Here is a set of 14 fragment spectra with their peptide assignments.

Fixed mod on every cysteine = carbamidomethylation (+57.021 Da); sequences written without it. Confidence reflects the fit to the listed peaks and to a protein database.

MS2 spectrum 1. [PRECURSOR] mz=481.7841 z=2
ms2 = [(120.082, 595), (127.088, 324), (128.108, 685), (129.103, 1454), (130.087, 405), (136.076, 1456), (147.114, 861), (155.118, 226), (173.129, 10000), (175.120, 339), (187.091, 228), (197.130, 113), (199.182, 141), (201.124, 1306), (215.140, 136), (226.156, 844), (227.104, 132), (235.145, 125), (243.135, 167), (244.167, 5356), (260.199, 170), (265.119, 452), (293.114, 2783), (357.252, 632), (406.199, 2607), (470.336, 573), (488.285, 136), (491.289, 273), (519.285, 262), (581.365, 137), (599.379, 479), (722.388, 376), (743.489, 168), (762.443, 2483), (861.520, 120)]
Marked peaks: immonium Y (136.076), y1-H2O (129.103), y1 (147.114), y3 (357.252), y4 (470.336), b2 (265.119), y1-NH3 (130.087), y2 (260.199), y7 (861.520)
Candidates, best first:
* TYLDLPIK | 0.90
Mass error: +5.4 ppm
Share of listed intensity explained: 17%

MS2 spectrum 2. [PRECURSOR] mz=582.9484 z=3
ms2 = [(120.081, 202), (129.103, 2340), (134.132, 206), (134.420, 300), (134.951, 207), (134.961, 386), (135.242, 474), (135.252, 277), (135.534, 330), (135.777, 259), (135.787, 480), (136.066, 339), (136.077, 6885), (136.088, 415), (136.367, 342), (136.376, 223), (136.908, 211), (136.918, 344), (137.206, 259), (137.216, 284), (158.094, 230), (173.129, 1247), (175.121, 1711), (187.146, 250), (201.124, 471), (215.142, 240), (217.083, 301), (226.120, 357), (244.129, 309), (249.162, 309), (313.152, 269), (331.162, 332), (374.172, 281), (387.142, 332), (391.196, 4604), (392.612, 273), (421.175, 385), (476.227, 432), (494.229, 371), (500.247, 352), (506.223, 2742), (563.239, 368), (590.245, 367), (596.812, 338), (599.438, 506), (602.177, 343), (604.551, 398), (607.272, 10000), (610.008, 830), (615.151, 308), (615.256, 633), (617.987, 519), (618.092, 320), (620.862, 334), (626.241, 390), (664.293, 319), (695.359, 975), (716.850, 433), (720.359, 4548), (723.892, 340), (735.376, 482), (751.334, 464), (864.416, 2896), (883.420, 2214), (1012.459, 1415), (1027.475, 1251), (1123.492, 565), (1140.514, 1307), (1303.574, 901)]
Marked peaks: y5 (607.272), immonium Y (136.077), y3 (391.196), y6 (720.359), b7 (864.416), y4 (506.223), y7 (883.420), y1 (175.121), y8 (1012.459), y9 (1140.514), b8 (1027.475), a2 (173.129), y10 (1303.574), y9-NH3 (1123.492), b6 (735.376), b2 (201.124), int YQE (421.175), int SDKY (494.229), y5-NH3 (590.245), int SDK (331.162), int DK (244.129), int TD (217.083), y3-NH3 (374.172), int SDK-H2O (313.152), int IT-CO (187.146), int IT (215.142), y1-NH3 (158.094)
Candidates, best first:
* LSDKYQEYITDSER | 0.99
Mass error: +7.2 ppm
Share of listed intensity explained: 72%

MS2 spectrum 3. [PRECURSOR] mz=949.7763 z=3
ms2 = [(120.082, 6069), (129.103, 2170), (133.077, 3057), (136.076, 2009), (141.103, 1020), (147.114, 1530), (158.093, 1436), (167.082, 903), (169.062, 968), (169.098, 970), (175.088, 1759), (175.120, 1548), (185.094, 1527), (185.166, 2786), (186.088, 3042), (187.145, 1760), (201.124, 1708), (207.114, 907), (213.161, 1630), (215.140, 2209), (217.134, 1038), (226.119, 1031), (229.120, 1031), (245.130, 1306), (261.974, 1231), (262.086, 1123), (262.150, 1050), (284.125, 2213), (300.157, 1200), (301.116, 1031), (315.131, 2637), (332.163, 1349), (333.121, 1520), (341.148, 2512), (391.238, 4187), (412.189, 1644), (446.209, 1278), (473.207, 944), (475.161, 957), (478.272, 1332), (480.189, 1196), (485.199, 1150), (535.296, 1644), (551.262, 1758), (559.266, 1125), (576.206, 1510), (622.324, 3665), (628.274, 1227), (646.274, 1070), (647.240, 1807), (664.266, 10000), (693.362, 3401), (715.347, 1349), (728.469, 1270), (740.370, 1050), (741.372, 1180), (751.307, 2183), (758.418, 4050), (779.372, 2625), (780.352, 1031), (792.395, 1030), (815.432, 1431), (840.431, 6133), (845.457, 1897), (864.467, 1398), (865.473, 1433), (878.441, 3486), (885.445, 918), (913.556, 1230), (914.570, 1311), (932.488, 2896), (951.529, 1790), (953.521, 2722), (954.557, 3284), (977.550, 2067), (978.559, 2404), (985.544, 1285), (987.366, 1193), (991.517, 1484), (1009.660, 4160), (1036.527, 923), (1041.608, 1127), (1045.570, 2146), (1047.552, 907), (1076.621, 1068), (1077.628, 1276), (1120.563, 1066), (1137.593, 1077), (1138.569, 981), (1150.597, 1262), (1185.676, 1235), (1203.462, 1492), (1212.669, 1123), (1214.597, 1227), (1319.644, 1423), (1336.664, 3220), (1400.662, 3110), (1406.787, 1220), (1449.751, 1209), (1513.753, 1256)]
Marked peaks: y8 (840.431), immonium F (120.082), y3 (391.238), y6 (622.324), y7 (693.362), y13-CH4SO (1336.664), y13 (1400.662), b2 (186.088), y9 (953.521), b3 (315.131), int PQD (341.148), y1-H2O (129.103), int PQDA (412.189), y5 (535.296), y1 (147.114), b5 (576.206), b11-H2O (1203.462), a2 (158.093), int SPF (332.163), y4 (478.272), y11-CH4SO (1150.597), y14 (1513.753), y11 (1214.597), y14-CH4SO (1449.751), int LGE (300.157), int GEN (301.116), b2-NH3 (169.062), b4 (475.161)
Candidates, best first:
* NAECTPQDAFSILGENM[+15.9949]IFASGSPFK | 0.99
Mass error: +6.3 ppm
Share of listed intensity explained: 34%
Source protein: NAD-dependent malic enzyme 1, mitochondrial (NAD-ME1, Q9SIU0)
Protein positions: 468-493
Protein's organism: Arabidopsis thaliana

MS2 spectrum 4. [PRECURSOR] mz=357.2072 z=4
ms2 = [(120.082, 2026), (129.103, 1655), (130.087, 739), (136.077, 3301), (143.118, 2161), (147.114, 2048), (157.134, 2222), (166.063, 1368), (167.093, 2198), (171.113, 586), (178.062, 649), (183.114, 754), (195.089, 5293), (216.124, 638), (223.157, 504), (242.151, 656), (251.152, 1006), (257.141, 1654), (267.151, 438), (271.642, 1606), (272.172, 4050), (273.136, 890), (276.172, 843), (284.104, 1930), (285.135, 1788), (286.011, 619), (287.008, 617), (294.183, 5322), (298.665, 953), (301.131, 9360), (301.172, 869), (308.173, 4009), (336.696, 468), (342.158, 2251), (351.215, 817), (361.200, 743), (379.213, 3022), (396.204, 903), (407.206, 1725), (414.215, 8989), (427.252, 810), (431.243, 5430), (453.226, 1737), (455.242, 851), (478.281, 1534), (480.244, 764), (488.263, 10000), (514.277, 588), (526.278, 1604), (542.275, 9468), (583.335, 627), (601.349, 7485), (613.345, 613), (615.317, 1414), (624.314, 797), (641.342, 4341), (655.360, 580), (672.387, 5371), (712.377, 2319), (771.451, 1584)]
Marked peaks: y4 (488.263), int YHLQ (542.275), b3 (414.215), y5 (601.349), y3 (431.243), y6 (672.387), y2 (294.183), int LGH (308.173), immonium Y (136.077), int HLQ (379.213), int GHF (342.158), y1 (147.114), immonium F (120.082), y1-H2O (129.103), y7 (771.451), int HLQV (478.281), b3-H2O (396.204), int LGHF (455.242), y2-H2O (276.172), y1-NH3 (130.087), int ALG (242.151), y3 2+ (216.124), b5 (655.360), y6 2+ (336.696)
Candidates, best first:
* LYHLQVALGHFK | 0.99
Mass error: +4.8 ppm
Share of listed intensity explained: 57%

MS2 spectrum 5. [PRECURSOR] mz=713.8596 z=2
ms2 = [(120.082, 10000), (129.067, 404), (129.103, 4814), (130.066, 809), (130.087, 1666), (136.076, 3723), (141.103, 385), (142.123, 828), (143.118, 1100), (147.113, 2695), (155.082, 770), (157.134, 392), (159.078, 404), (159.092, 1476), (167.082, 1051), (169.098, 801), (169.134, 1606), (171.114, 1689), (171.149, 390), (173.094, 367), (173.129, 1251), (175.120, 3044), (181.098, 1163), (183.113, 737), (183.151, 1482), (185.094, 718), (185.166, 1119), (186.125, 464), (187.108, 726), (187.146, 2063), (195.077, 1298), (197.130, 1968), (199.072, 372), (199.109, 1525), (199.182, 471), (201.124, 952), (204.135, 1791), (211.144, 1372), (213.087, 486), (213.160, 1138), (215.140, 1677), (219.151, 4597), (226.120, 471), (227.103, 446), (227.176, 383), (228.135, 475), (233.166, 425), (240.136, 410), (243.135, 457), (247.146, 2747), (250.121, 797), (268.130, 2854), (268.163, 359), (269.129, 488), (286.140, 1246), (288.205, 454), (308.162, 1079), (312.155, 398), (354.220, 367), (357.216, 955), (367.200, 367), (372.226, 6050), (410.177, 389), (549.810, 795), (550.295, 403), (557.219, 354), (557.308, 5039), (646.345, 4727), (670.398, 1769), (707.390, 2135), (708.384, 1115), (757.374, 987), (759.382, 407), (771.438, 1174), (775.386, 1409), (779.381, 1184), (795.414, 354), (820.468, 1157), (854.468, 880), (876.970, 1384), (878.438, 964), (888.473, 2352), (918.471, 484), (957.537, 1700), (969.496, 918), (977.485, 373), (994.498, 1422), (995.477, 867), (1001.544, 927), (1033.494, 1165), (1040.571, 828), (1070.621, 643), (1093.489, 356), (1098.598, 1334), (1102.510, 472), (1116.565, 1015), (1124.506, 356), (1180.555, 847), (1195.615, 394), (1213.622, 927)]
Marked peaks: immonium F (120.082), y4 (372.226), y7 (557.308), y1-H2O (129.103), a2 (219.151), b2 (247.146), y1 (147.113), y2 (204.135), y8 (670.398), y1-NH3 (130.087), y9 (771.438), y11 (1033.494), y12-CH4SO (1116.565), y12 (1180.555), y2-NH3 (187.108), y10 (918.471), int IGG (228.135), int GAP (226.120), y2-H2O (186.125), int APA (240.136)
Candidates, best first:
* VFFDM[+15.9949]TIGGAPAGK | 0.99
Mass error: +5.9 ppm
Share of listed intensity explained: 37%

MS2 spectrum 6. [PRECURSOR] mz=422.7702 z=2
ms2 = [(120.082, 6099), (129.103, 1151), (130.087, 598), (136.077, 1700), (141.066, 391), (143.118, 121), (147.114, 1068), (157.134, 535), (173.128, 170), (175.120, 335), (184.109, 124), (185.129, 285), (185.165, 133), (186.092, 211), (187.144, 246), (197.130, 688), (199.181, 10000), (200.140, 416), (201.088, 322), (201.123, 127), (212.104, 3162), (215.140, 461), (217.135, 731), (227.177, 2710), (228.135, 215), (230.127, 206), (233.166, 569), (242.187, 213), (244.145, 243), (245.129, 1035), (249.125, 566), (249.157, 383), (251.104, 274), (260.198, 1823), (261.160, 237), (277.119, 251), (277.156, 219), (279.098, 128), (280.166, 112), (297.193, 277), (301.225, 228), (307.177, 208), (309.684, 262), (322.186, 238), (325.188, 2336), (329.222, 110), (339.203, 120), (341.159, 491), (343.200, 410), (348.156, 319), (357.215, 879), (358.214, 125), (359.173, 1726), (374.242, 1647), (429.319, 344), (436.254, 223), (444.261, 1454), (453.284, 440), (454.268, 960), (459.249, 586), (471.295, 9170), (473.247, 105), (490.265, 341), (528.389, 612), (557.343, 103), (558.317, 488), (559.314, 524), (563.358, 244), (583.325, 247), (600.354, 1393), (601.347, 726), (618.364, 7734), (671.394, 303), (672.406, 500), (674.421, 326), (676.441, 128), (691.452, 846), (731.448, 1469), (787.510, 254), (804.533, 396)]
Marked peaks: a2 (199.181), b4 (471.295), y5 (618.364), immonium F (120.082), int PN (212.104), b2 (227.177), int PNL (325.188), y2 (260.198), int FPN (359.173), b3 (374.242), y6 (731.448), y1-H2O (129.103), y1 (147.114), int FP (245.129), y4-NH3 (454.268), y3-NH3 (357.215), int FP-CO (217.135), y1-NH3 (130.087), int LF-CO (233.166), b4-H2O (453.284), int NL-CO (200.140), y5 2+ (309.684), int LF (261.160), int NL (228.135), y2-H2O (242.187), int LFP (358.214), int PN-CO (184.109)
Candidates, best first:
* LLFPNLK | 0.99
Mass error: +4.8 ppm
Share of listed intensity explained: 73%

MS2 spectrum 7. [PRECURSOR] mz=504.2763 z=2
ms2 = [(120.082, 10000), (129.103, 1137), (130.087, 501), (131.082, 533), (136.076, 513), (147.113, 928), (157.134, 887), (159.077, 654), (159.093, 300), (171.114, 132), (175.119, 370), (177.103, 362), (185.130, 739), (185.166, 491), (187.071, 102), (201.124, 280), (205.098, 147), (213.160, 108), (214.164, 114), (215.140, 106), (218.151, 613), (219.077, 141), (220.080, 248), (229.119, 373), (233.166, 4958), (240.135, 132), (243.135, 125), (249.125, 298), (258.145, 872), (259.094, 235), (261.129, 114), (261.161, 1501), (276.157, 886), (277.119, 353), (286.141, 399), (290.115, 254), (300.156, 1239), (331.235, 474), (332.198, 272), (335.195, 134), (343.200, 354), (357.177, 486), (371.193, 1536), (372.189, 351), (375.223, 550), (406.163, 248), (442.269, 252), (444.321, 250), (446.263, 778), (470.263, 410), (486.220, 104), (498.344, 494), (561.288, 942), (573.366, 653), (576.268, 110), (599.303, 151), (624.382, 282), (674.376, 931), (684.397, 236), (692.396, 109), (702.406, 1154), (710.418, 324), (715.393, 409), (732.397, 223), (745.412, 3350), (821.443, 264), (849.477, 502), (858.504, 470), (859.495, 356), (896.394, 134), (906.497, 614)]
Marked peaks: immonium F (120.082), y6 (702.406), y1-H2O (129.103), y1 (147.113), b2 (159.077), y5 (573.366), y8 (906.497), y2 (218.151), a2 (131.082), y7 (849.477), y1-NH3 (130.087), y3 (331.235), y2-NH3 (201.124), y4 (444.321), int FEE (406.163), y6-H2O (684.397)
Candidates, best first:
* TGFEEILAK | 0.99
Mass error: +4.5 ppm
Share of listed intensity explained: 38%

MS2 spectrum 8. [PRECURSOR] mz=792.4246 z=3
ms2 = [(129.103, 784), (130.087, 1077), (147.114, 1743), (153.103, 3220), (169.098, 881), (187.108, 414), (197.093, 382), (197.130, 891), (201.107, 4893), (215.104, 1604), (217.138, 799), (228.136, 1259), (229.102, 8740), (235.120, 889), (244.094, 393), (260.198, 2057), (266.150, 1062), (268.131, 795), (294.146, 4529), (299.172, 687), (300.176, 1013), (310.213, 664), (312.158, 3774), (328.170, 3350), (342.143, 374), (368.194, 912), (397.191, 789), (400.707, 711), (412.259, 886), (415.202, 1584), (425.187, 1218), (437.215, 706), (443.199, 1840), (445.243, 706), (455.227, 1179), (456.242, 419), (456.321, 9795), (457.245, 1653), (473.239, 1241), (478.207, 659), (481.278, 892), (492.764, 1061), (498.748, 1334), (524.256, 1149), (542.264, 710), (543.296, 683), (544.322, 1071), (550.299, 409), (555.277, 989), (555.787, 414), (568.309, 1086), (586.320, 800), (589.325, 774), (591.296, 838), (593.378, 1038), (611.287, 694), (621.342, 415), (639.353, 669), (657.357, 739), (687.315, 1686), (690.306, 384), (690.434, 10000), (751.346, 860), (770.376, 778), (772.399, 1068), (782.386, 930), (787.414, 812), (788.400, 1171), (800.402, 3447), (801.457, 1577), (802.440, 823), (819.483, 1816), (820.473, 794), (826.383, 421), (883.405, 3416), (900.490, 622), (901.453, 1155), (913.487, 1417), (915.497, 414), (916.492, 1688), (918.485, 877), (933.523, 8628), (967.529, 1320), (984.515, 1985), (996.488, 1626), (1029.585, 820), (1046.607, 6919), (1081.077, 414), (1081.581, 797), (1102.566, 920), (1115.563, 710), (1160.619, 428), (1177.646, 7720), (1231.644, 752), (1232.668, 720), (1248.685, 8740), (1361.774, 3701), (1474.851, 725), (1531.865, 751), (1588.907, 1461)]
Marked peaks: y6 (690.434), y4 (456.321), int PM (229.102), y11 (1248.685), y8 (933.523), y10 (1177.646), y9 (1046.607), int PM-CO (201.107), b3-H2O (294.146), b3 (312.158), y12 (1361.774), b10-H2O (883.405), int PMV (328.170), y2 (260.198), b4 (443.199), y7 (819.483), y1 (147.114), y8-NH3 (916.492), b11-H2O (996.488), b2 (215.104), a4 (415.202), y7-H2O (801.457), y15 (1588.907), int LN (228.136), b4-H2O (425.187), b5-H2O (524.256), y1-NH3 (130.087), y5 (593.378), int PV (197.130), int PH (235.120), y7-NH3 (802.440), y9-NH3 (1029.585), y21 2+ isotope (1081.581), y1-H2O (129.103), y10 2+ (589.325), y11-NH3 (1231.644), y14 (1531.865), y13 (1474.851), b5 (542.264), b6-H2O (611.287), int AGGL (299.172), int PVL (310.213), int NEPH (478.207), y10-NH3 (1160.619), b9-H2O (826.383), y21 2+ (1081.077), a2 (187.108), int NE (244.094), b2-H2O (197.093)
Candidates, best first:
* [+42.0106]-ATPMVSSAGGLLAMLNEPHPVLK | 0.99
Mass error: +5.5 ppm
Share of listed intensity explained: 70%

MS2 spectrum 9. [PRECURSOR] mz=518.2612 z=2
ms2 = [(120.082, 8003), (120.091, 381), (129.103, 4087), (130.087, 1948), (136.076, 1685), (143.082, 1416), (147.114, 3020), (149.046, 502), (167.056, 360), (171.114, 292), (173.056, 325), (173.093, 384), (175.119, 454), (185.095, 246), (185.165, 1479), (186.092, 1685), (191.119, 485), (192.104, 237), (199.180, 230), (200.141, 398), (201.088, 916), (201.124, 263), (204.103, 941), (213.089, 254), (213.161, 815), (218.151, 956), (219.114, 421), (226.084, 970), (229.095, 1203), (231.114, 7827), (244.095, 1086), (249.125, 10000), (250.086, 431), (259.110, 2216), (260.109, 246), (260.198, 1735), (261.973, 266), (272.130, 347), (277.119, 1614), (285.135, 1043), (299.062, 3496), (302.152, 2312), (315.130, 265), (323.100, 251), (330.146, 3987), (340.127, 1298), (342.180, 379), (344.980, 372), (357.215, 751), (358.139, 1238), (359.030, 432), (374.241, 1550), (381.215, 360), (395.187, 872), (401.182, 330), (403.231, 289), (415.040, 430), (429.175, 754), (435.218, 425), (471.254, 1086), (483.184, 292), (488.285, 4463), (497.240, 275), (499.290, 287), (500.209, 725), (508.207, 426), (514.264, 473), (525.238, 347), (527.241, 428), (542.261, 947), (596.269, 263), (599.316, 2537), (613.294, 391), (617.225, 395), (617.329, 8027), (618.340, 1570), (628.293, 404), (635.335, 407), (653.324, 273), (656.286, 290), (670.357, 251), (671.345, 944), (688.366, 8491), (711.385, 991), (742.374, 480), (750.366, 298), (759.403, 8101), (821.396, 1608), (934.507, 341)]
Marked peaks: a2 (249.125), y6 (688.366), y7 (759.403), y5 (617.329), immonium F (120.082), y4 (488.285), y1-H2O (129.103), b3-H2O (330.146), y1 (147.114), y5-H2O (599.316), b2-H2O (259.110), y1-NH3 (130.087), y2 (260.198), b2 (277.119), y3 (374.241), int AA (143.082), int ENN-H2O (340.127), int ENN (358.139), int NN (229.095), int EN (244.095), y4-NH3 (471.254), int EN-H2O (226.084), y6-NH3 (671.345), int AE (201.088), int AENN (429.175), y3-NH3 (357.215), int FA-CO (191.119), y7-NH3 (742.374), int FA (219.114), int AE-CO (173.093), int NNL (342.180), b4-H2O (401.182), int AEN (315.130), y6-H2O (670.357)
Candidates, best first:
* EFAAENNLK | 0.99
Mass error: +4.4 ppm
Share of listed intensity explained: 67%

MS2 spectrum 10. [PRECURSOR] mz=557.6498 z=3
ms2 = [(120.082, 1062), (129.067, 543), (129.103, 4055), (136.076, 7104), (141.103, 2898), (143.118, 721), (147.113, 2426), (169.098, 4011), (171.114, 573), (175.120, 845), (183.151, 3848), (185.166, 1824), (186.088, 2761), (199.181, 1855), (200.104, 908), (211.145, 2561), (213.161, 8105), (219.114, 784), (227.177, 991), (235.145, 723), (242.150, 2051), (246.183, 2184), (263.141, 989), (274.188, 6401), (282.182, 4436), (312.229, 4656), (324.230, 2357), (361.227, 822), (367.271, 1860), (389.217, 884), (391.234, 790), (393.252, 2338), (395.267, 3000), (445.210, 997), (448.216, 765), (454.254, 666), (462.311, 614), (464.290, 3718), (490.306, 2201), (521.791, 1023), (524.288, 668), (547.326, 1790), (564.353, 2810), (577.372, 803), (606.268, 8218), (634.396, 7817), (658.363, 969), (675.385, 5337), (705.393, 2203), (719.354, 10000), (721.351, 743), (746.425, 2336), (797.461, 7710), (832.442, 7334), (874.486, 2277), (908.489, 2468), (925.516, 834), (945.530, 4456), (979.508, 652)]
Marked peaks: y6 (634.396), y7 (797.461), immonium Y (136.076), b6 (675.385), y1-H2O (129.103), y4 (464.290), b2-NH3 (211.145), y8-NH3 (908.489), y1 (147.113), y3 (393.252), b7 (746.425), b8 (874.486), b4 (490.306), y2 (246.183), int GIA (242.150), b5 (547.326), immonium F (120.082), b6-NH3 (658.363), y8 (925.516), y5 (577.372), b3 (391.234), a4 (462.311)
Candidates, best first:
* KVYVGQAQYGIAFVK | 0.99
Mass error: +5.0 ppm
Share of listed intensity explained: 39%

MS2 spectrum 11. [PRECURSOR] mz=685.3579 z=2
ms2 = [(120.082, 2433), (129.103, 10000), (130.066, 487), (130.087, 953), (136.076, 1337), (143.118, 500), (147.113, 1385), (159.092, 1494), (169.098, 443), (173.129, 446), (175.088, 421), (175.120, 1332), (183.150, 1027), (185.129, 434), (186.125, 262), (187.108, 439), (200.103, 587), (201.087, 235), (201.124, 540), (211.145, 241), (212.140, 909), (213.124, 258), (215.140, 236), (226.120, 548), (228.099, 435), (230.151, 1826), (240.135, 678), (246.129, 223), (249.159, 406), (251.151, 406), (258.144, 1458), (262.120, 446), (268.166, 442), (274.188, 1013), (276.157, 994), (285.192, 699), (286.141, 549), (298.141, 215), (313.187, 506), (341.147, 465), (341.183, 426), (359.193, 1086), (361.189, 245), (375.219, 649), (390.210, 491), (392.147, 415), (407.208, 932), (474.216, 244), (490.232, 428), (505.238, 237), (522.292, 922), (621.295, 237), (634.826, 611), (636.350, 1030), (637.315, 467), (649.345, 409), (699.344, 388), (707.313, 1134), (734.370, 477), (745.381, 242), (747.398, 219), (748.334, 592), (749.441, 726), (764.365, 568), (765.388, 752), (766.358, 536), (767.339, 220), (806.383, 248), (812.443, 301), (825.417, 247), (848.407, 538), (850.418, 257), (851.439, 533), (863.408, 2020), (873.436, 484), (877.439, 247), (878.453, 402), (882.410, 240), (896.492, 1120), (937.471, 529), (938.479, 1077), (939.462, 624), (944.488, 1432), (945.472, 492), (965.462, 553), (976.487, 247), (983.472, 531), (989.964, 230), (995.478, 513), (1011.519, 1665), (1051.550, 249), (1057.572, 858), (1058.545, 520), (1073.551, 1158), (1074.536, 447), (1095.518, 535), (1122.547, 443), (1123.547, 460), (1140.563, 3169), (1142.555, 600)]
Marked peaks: y1-H2O (129.103), y9 (1140.563), immonium F (120.082), b2 (230.151), y8 (1011.519), y2-H2O (258.144), y1 (147.113), y7 (896.492), b3 (359.193), y2 (276.157), y1-NH3 (130.087), y4 (522.292), b2-H2O (212.140), y3 (375.219), y10 2+ (634.826), b7 (848.407), b8 (995.478), b6 (734.370), y9-NH3 (1123.547), y9-H2O (1122.547), int DFIN (490.232), b3-H2O (341.183), int EDF (392.147), b2-NH3 (213.124), int NFV (361.189), b4 (474.216), b5 (621.295)
Candidates, best first:
* TKEDFINFVEK | 0.99
Mass error: +6.4 ppm
Share of listed intensity explained: 45%

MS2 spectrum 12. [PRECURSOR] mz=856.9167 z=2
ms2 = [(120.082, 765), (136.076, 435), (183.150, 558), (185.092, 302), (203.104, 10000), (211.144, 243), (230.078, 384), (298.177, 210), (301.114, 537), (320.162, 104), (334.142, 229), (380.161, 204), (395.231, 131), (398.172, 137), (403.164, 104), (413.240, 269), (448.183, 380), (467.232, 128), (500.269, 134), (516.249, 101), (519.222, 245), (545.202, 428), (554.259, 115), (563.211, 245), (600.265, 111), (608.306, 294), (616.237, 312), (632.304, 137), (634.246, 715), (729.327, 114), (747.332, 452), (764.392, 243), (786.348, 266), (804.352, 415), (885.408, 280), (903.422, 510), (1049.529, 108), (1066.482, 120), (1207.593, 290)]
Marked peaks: y2 (203.104), immonium F (120.082), b7 (634.246), int PI-CO (183.150), b4 (301.114), b10 (903.422), b8 (747.332), immonium Y (136.076), b6-H2O (545.202), b9 (804.352), b3 (230.078), b5 (448.183), b7-H2O (616.237), y2-H2O (185.092), b10-H2O (885.408), y4 (413.240), b9-H2O (786.348), b6 (563.211), int PI (211.144), int AFD (334.142), y3-H2O (298.177), int YFS-H2O (380.161), int YFS (398.172), y5 (500.269), y4-H2O (395.231), int GVYF (467.232), b11 (1066.482), b8-H2O (729.327), int GVY (320.162)
Candidates, best first:
* DGGAFDAIGVYFSPIPS | 0.99
Mass error: +5.5 ppm
Share of listed intensity explained: 92%

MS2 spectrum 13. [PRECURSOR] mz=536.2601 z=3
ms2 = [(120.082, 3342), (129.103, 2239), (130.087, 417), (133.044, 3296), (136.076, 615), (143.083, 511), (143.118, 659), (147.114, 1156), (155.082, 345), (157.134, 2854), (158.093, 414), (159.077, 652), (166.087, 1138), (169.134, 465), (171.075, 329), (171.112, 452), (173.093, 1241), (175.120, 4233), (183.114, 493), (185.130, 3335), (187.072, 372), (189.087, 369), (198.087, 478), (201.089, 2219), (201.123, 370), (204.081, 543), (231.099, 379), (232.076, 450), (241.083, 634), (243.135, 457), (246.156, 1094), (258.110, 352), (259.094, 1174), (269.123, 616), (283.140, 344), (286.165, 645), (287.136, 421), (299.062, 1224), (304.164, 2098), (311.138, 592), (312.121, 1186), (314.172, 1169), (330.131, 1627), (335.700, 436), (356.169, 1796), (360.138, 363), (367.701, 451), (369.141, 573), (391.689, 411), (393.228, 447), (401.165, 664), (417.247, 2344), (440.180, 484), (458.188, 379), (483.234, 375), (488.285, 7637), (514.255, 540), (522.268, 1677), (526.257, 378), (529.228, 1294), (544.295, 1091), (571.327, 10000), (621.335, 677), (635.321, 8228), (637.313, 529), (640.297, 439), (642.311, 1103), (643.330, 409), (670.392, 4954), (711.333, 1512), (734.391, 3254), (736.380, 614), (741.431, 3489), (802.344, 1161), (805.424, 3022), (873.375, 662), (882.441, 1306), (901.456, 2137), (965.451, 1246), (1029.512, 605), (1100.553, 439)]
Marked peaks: y5-CH4SO (571.327), y5 (635.321), y4 (488.285), y6-CH4SO (670.392), y1 (175.120), y7-CH4SO (741.431), b2 (185.130), immonium C(cam) (133.044), y6 (734.391), y7 (805.424), a2 (157.134), y3 (417.247), y8-CH4SO (901.456), y2 (304.164), int AEE (330.131), y8 (965.451), int AEE-H2O (312.121), b3 (314.172), b8 (802.344), b7 (642.311), b9 (873.375), b5 (514.255), y6 2+ (367.701), y11-CH4SO (1100.553), y6-CH4SO 2+ (335.700), y2-NH3 (287.136), y1-NH3 (158.093), y8 2+ (483.234), int AGAC (360.138), int EAG (258.110)
Candidates, best first:
* IAEEAGACAVM[+15.9949]ALER | 0.99
Mass error: +5.8 ppm
Share of listed intensity explained: 64%

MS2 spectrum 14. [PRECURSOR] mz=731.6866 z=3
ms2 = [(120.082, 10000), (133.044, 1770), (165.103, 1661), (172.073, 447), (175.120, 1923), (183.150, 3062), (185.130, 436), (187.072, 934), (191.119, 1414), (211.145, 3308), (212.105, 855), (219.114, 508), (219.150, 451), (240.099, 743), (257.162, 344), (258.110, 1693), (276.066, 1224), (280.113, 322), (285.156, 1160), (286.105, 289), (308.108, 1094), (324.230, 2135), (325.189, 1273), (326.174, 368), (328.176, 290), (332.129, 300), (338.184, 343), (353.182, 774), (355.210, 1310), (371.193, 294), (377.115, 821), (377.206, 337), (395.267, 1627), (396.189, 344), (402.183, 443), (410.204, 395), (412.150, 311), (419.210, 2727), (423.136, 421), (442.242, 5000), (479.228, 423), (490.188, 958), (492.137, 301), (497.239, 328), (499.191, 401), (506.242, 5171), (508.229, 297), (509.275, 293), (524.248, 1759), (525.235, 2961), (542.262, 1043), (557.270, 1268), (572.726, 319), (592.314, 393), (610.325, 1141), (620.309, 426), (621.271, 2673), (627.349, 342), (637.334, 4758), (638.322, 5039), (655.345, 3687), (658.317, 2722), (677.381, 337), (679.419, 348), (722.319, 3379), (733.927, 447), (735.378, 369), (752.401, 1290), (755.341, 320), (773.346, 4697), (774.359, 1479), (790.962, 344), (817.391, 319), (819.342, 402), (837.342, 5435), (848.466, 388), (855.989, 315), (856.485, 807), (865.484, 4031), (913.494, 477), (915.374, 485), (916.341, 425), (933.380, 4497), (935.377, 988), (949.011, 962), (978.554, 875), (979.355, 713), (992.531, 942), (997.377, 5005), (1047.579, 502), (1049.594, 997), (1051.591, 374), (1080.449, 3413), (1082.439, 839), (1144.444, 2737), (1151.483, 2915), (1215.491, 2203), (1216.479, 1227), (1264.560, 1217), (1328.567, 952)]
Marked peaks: immonium F (120.082), y7 (837.342), y4 (506.242), b7-NH3 (638.322), y8 (997.377), y4-CH4SO (442.242), b7-H2O (637.334), y7-CH4SO (773.346), y8-CH4SO (933.380), b9 (865.484), b7 (655.345), y9-CH4SO (1080.449), y6 (722.319), int IP (211.145), int IP-CO (183.150), b6-NH3 (525.235), y10-CH4SO (1151.483), y9 (1144.444), y3 (419.210), y6-CH4SO (658.317), y5 (621.271), y10 (1215.491), int IPI (324.230), y1 (175.120), immonium C(cam) (133.044), b6-H2O (524.248), b3 (258.110), int PIIA (395.267), int AF-CO (191.119), y3-CH4SO (355.210), b8 (752.401), int NIP (325.189), y5-CH4SO (557.270), int CD (276.066), int LGN (285.156), int FC (308.108), b6 (542.262), b11 (1049.594), y8-H2O 2+ (490.188), y11 (1328.567), b2 (187.072), int CDT (377.115), b4-H2O (353.182), b3-H2O (240.099), y8-H2O (979.355), int AF (219.114), int GN (172.073), y3-NH3 (402.183), int AL (185.130), int FCD (423.136), y7-H2O (819.342), y8 2+ (499.191), b5-H2O (410.204), b9-NH3 (848.466), b8-NH3 (735.378), a7 (627.349), int FC-CO (280.113), y14-H2O 2+ (817.391), y9 2+ (572.726), int SPM[+15.9949] (332.129), b4 (371.193)
Candidates, best first:
* EGALGNIPIIAFCDTDSPM[+15.9949]R | 0.99
Mass error: +6.3 ppm
Share of listed intensity explained: 84%

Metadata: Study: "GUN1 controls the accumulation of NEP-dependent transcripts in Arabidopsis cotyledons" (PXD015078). The sample was taken from Arabidopsis thaliana. Enzymatic digestion was performed using trypsin. Acquisition instrument: Q Exactive.